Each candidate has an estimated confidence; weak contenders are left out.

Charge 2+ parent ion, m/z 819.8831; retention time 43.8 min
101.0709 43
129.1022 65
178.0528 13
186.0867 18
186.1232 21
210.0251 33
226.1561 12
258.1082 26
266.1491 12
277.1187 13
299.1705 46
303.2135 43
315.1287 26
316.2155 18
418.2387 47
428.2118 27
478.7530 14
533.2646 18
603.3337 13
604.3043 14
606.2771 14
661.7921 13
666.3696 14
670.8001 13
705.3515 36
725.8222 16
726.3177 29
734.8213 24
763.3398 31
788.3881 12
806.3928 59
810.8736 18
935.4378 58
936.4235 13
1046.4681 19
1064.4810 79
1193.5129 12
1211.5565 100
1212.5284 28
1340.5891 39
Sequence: LGQEFEETTADN[Deamidated]RK (very high)
Mods: deamidation on N12; Mass error: -1.0 ppm; Matched intensity: 82%; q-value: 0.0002; Residues the ladder does not order: R13-K14
Peak annotations: y10 = 1211.56, y9 = 1064.48, y1-18 = 129.10, y7 = 806.39, y8 = 935.44, y3 = 418.24, b3 = 299.17, y2 = 303.21, immonium Q = 101.07, y11 = 1340.59, y6 = 705.35, y13^2 = 763.34, y12-17^2 = 726.32, b4 = 428.21, int QE = 258.11, int GQE = 315.13, y12^2 = 734.82, y9-18 = 1046.47, precursor-18^2 = 810.87, y4 = 533.26, int GQ = 186.09, y12-18^2 = 725.82, y10^2 = 606.28, y5 = 604.30, y11^2 = 670.80, int EF = 277.12, y11-18^2 = 661.79, y7-18 = 788.39

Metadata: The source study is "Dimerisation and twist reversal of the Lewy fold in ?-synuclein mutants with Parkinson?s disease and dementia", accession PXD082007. The sample was obtained from Homo sapiens. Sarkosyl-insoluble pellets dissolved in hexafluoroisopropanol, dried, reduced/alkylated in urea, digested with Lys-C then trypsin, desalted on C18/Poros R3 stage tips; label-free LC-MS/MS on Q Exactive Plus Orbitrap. For digestion, trypsin was used. Fragmentation used: HCD.